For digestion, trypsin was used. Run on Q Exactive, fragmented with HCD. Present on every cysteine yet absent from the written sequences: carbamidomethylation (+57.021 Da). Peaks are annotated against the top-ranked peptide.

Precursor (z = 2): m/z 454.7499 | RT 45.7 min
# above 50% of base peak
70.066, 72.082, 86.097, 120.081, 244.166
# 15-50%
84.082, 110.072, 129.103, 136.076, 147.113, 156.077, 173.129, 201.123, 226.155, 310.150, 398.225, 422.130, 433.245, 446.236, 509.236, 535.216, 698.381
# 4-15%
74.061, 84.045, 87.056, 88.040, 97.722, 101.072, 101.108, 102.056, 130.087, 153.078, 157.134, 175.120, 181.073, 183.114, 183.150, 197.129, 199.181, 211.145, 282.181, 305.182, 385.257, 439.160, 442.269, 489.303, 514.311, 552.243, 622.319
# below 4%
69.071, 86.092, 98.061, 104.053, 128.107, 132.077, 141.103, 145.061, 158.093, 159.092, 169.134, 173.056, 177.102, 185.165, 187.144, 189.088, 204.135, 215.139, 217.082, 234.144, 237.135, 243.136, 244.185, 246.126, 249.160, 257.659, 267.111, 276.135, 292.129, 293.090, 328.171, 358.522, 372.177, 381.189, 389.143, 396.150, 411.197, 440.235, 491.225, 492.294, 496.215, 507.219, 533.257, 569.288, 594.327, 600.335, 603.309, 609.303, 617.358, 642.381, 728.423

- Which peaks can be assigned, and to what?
  147.113 → y(1)
204.135 → y(2)
305.182 → y(3)
489.303 → y(5)
617.358 → y(6)
145.061 → b(2)
292.129 → b(3)
491.225 → b(5)
129.103 → y(1)-H2O
130.087 → y(1)-NH3
201.123 → y(4)-NH3(2+)
600.335 → y(6)-NH3
446.236 → parent-NH3(2+)
74.061 → imm T
84.045 → imm Q-NH3
84.082 → imm K-NH3
86.097 → imm L/I
101.072 → imm Q
101.108 → imm K
120.081 → imm F

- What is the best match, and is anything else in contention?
  SGFQAITGK
Chance of being right: 0.99

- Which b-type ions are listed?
  b2, b3 and b5.